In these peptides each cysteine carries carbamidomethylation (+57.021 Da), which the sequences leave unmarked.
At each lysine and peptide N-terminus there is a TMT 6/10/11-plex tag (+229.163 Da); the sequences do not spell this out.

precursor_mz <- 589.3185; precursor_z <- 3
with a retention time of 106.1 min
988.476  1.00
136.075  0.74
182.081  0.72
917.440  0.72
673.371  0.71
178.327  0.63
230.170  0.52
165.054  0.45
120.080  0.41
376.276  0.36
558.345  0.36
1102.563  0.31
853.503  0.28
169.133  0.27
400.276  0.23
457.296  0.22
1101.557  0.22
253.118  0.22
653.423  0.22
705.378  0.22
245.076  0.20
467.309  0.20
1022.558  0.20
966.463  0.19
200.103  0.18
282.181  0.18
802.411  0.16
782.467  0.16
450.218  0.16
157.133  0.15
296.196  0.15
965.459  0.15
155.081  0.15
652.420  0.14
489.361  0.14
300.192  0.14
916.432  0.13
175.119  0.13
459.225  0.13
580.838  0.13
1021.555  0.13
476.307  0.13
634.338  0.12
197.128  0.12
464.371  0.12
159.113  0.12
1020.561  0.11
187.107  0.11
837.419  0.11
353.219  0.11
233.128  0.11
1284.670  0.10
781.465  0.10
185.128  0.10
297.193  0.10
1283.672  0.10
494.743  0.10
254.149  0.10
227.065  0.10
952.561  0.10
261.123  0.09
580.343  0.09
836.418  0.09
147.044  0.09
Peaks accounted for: {"b8": 988.476, "imm Y": 136.075, "y1": 182.081, "b7": 917.440, "b5": 673.371, "tag ion": 230.170, "b4": 558.345, "b2": 400.276, "b3": 457.296, "b9": 1101.557, "y2": 253.118, "internal ISV-H2O": 282.181, "b6": 802.411, "internal ISV": 300.192, "b11-H2O 13C": 1284.670, "b11-H2O": 1283.672}
Candidate peptides:
  GLGTDEDAIISVLAY [99%]
Modified residues: only the fixed ones; Elemental formula: C76[13C]4H129N16[15N]O27; Intensity explained: 44%; Source protein: Annexin A4 (ANXA4, P09525); Protein positions: 29-43; Organism: Homo sapiens; Observed mass: 1764.934 Da; Peptide ends: one end was not made by the enzyme; Order not shown by the fragments: G1-L2, I10-L13

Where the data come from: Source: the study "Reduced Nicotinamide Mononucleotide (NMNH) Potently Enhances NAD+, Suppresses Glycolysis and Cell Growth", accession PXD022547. Taxon: Homo sapiens. Experimental condition: material: cultured cells. The digest was prepared with trypsin. Mass spectrometer Orbitrap Fusion Lumos, fragmentation HCD.